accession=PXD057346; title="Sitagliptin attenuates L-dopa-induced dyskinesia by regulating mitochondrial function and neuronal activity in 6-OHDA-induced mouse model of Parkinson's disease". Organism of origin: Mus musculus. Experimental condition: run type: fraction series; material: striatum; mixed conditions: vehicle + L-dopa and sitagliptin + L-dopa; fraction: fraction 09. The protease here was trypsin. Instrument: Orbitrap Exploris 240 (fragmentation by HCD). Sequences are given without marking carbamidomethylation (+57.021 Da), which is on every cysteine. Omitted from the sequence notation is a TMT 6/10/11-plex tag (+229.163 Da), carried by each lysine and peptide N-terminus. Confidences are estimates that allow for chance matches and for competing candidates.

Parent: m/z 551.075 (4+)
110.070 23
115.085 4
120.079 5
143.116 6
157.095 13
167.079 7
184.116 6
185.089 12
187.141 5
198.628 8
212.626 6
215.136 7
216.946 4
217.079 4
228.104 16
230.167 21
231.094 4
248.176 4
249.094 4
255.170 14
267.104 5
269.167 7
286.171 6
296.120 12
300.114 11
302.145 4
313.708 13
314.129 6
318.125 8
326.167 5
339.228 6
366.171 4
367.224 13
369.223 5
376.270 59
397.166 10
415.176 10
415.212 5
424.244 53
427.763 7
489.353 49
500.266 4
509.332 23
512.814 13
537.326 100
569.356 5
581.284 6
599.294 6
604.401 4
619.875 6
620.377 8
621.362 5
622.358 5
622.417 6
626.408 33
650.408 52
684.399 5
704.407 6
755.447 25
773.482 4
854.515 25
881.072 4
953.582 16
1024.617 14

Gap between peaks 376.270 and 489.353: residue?
The difference is 113.083, which corresponds to leucine or isoleucine (L/I), residue mass 113.084.

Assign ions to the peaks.
y1 +K at 376.270; y2 +I at 489.353; y3 +H at 626.408; y3++ at 313.708; y4 +E at 755.447; y5 +V at 854.515; y5++ at 427.763; y6 +V at 953.582; y7 +A at 1024.617; y7++ at 512.814; y8++ +I at 569.356; y9++ +T at 619.875; y10++ +E at 684.399; b1 +H at 367.224; b1++ at 184.116; b2 +G at 424.244; b2++ at 212.626; b3 +L at 537.326; b3++ at 269.167; b4 +L at 650.408; y4-H2O++ at 369.223; a1 at 339.228; a3 at 509.332; a4 at 622.417; PS-CO internal at 157.095; PS-H2O internal at 167.079; PS internal at 185.089; TI-CO internal at 187.141; TI internal at 215.136; SE internal at 217.079; ET internal at 231.094; EH-H2O internal at 249.094; EH internal at 267.104; TIA internal at 286.171; PSE-H2O internal at 296.120; SET-H2O internal at 300.114; PSE internal at 314.129; SET internal at 318.125; VEH internal at 366.171; PSET internal at 415.176; ETIA internal at 415.212; PSETIA internal at 599.294; immonium H at 110.070; tag ion at 230.167; y9++ isotope at 620.377

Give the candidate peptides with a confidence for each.
1) HGLLPSETIAVVEHIK (0.99)

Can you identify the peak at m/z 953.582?
The signal at m/z 953.582 corresponds to y6, namely the last 6 residues (VVEHIK), charge 1+.

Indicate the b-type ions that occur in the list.
b1, b2, b3 and b4.